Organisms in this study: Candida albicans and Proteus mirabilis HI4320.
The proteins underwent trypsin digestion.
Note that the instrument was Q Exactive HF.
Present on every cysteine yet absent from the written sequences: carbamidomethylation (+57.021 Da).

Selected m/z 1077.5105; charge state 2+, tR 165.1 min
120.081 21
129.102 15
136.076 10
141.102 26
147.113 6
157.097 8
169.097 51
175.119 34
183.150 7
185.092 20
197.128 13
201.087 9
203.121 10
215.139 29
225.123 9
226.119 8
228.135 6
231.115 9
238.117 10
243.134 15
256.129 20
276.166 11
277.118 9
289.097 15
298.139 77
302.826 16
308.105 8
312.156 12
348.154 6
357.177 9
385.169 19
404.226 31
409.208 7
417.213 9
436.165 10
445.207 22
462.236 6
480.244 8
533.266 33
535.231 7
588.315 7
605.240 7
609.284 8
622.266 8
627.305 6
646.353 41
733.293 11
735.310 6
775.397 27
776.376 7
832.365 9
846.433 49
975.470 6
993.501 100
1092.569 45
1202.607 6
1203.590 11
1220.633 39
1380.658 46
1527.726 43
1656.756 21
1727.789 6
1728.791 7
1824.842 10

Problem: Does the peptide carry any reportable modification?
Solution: No modification to report.

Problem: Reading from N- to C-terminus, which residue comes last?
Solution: Arginine, symbol R.

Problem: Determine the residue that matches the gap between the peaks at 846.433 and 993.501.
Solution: The residue matching the gap of 147.068 is phenylalanine (F), residue mass 147.068.

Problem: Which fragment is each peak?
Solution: y(8) (993.50); PAE internal (298.14); PA internal (169.10); y(7) (846.43); y(11) (1380.66); y(9) (1092.57); y(12) (1527.73); y(5) (646.35); y(10) (1220.63); y(1) (175.12); y(4) (533.27); y(3) (404.23); a(2) (215.14); y(6) (775.40); PA-CO internal (141.10); PAEF internal (445.21); imm(F) (120.08); y(13) (1656.76); SP internal (185.09); SPA internal (256.13); SPAE internal (385.17); b(2) (243.13); CQ internal (289.10); b(3)-H2O (312.16); y(2) (276.17); PAEFCQ internal (733.29); y(10)-NH3 (1203.59); y(15) (1824.84); FCQ internal (436.17); SPA-H2O internal (238.12); b(2)-H2O (225.12); AE internal (201.09); EF internal (277.12); SP-CO internal (157.10); FC internal (308.11); b(6)-H2O (609.28); b(5)-H2O (480.24); b(4)-H2O (409.21); y(14) iso1 (1728.79); PAEFC internal (605.24); FCQV internal (535.23); y(10)-H2O (1202.61); AEF internal (348.15); QV internal (228.14); b(6) (627.31); y(14) (1727.79)

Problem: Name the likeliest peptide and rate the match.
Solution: ELSPAEFCQVFAEIEQTR
ID confidence: 99%